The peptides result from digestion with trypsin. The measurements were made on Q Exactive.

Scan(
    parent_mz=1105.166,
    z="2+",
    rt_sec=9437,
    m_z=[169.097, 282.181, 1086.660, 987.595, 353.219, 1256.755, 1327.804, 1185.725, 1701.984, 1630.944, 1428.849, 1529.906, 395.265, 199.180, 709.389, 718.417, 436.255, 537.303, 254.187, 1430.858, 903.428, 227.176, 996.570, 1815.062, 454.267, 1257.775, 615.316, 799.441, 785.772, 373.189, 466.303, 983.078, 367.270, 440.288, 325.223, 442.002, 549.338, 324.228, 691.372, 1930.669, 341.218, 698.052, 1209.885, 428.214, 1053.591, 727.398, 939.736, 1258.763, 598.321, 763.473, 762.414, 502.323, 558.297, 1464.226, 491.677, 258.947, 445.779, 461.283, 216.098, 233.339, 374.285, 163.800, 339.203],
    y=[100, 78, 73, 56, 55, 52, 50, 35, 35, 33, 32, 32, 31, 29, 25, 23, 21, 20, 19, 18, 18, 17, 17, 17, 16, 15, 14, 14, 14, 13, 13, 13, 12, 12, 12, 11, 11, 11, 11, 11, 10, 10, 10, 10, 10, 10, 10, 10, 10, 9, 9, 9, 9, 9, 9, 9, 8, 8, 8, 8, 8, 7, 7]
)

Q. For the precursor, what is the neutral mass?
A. The m/z less the proton mass (1.00728), all multiplied by 2, is 2208.317 Da.

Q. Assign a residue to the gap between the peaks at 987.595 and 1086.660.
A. The step is 99.065; valine (V) has residue mass 99.068 and matches it.

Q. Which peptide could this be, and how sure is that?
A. {"IIPAIATTTAAVVGLVCLELIK": "99%"}

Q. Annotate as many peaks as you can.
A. 169.10 (internal-PA); 199.18 (a2); 227.18 (b2); 282.18 (internal-IPA); 324.23 (b3); 341.22 (internal-AAVV); 353.22 (internal-PAIA); 367.27 (a4); 373.19 (internal-GLVC); 395.27 (b4); 454.27 (internal-PAIAT); 502.32 (y4); 718.42 (y6); 763.47 (b8-H2O); 983.08 (y20-H2O²⁺); 987.60 (y9); 1086.66 (y10); 1185.73 (y11); 1256.76 (y12); 1327.80 (y13); 1428.85 (y14); 1529.91 (y15); 1630.94 (y16); 1701.98 (y17); 1815.06 (y18)

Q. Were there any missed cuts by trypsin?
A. No missed sites.

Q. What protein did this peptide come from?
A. E1 ubiquitin-activating enzyme (uba1, A0A671UQN0), residues 922 to 943.